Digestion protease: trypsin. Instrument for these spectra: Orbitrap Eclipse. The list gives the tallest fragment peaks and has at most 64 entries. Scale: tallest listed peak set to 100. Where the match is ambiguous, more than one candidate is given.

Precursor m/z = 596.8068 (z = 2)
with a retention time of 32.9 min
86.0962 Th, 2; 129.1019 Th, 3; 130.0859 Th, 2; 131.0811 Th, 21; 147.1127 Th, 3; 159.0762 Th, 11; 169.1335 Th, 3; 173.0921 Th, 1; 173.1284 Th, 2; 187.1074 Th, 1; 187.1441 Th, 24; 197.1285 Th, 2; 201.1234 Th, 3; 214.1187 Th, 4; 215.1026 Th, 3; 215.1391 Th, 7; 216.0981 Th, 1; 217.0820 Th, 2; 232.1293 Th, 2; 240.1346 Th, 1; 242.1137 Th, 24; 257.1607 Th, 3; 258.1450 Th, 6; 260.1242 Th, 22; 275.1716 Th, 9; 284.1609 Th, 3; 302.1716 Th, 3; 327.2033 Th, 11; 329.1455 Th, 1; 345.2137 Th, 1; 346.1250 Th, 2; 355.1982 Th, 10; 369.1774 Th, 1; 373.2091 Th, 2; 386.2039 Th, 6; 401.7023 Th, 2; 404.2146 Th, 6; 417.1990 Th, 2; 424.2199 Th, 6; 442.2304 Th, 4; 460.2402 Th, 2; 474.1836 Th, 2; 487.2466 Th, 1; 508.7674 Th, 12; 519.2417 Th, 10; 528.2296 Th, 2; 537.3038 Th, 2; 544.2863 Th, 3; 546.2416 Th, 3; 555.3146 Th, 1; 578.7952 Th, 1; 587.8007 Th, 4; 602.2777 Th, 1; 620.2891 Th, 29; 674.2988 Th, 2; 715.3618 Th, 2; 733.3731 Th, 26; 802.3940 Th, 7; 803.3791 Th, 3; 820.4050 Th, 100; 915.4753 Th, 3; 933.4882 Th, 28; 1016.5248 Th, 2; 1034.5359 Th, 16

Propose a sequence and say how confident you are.
SATLSLTDEQK
Conf.: 0.99

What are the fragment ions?
86.10 -> imm L/I; 129.10 -> y1-H2O; 130.09 -> y1-NH3; 131.08 -> a2; 147.11 -> y1; 159.08 -> b2; 173.09 -> internal AT; 173.13 -> internal LS-CO; 187.14 -> internal TL-CO; 197.13 -> internal TL-H2O; 201.12 -> internal LS; 215.14 -> internal TL; 217.08 -> internal TD; 232.13 -> a3; 242.11 -> b3-H2O; 257.16 -> y2-H2O; 258.15 -> y2-NH3; 260.12 -> b3; 275.17 -> y2; 284.16 -> internal TLS-H2O; 302.17 -> internal TLS; 345.21 -> a4; 346.13 -> internal TDE; 355.20 -> b4-H2O; 373.21 -> b4; 386.20 -> y3-H2O; 401.70 -> y7-H2O++; 404.21 -> y3; 417.20 -> internal SLTD; 442.23 -> b5-H2O; 460.24 -> b5; 474.18 -> internal TDEQ; 508.77 -> y9-H2O++; 519.24 -> y4; 544.29 -> y10-H2O++; 555.31 -> b6-H2O; 587.80 -> prec-H2O++; 602.28 -> y5-H2O; 620.29 -> y5; 715.36 -> y6-H2O; 733.37 -> y6; 802.39 -> y7-H2O; 803.38 -> y7-NH3; 820.41 -> y7; 915.48 -> y8-H2O; 933.49 -> y8; 1016.52 -> y9-H2O; 1034.54 -> y9

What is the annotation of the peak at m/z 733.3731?
m/z 733.3731 is identified as y6, representing the last 6 residues (LTDEQK), charge 1+.